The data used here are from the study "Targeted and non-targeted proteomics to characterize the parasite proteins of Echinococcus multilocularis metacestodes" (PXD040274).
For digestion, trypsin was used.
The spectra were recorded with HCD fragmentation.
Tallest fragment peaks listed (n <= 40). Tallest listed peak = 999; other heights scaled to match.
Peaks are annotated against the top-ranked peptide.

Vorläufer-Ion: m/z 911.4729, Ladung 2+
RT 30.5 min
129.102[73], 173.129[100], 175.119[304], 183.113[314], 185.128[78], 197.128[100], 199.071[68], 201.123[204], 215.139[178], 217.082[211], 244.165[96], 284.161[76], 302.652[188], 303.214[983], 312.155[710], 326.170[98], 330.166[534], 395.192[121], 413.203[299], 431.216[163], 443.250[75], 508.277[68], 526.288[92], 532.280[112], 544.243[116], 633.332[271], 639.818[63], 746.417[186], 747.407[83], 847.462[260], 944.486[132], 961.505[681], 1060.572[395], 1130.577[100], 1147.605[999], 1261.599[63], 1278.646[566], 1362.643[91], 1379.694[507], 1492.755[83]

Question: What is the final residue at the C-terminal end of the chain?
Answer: R (arginine).

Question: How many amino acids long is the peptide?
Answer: It contains 16 residues.

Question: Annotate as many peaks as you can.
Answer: y1 +R at 175.119; y2 +K at 303.214; y4 +ND at 532.280; y5 +T at 633.332; y6 +L at 746.417; y7 +T at 847.462; y8 +N at 961.505; y9 +V at 1060.572; y10 +S at 1147.605; y11 +M at 1278.646; y12 +T at 1379.694; b2 +IS at 201.123; b3 +E at 330.166; b4 +L at 443.250; y8-17 at 944.486; y10-17 at 1130.577; b2-18 at 183.113; b3-18 at 312.155; b5-18 at 526.288; a2 at 173.129; int. LT-18 at 197.128; int. SE-18 at 199.071; int. LT at 215.139; int. SE at 217.082; int. SELT at 431.216

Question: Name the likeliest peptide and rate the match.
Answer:
1. ISELTMSVNTLTNDKR (prob. 0.99)

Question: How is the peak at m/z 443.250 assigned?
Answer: m/z 443.250, ion b4, the first 4 residues (ISEL), charge 1+.

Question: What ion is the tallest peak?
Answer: You are looking at y10 at m/z 1147.605, which corresponds to the last 10 residues (SVNTLTNDKR), charge 1+.

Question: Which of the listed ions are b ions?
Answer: b2, b3 and b4.

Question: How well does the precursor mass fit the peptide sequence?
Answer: Theoretical m/z = 911.4724, thus error = +0.6 ppm.